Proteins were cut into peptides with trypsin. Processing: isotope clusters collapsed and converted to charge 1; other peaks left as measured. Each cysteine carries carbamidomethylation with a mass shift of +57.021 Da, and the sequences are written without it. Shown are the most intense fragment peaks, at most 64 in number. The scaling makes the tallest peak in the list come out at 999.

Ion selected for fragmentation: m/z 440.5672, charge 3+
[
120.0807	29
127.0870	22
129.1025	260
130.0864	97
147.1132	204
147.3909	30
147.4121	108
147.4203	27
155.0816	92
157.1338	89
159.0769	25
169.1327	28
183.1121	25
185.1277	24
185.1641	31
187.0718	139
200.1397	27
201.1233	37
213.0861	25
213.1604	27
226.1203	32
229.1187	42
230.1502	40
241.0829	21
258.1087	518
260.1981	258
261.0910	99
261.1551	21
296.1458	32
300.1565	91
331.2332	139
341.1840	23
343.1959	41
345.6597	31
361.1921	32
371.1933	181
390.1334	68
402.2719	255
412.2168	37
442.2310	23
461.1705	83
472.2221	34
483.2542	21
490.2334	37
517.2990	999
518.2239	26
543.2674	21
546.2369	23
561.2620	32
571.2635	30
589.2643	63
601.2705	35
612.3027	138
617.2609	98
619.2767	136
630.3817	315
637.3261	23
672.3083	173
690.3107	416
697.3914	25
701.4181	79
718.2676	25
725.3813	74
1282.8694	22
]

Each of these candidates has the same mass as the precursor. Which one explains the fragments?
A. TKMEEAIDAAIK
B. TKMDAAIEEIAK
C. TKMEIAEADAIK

Answer: A

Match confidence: 99%
Annotated peaks: y1 147.1132; y2 260.1981; y3 331.2332; y4 402.2719; y5 517.2990; y6 630.3817; y7 701.4181; b2 230.1502; b3 361.1921; b4 490.2334; b5 619.2767; b6 690.3107; b6^2 345.6597; y1-18 129.1025; y1-17 130.0864; b4-18 472.2221; b5-18 601.2705; b6-18 672.3083; internal AI-28 157.1338; internal DA-28 159.0769; internal AI 185.1277; internal DA 187.0718; internal ID-28 201.1233; internal ID 229.1187; internal DAA 258.1087; internal ME 261.0910; internal AID 300.1565; internal AIDA 371.1933; internal MEE 390.1334; internal MEEA 461.1705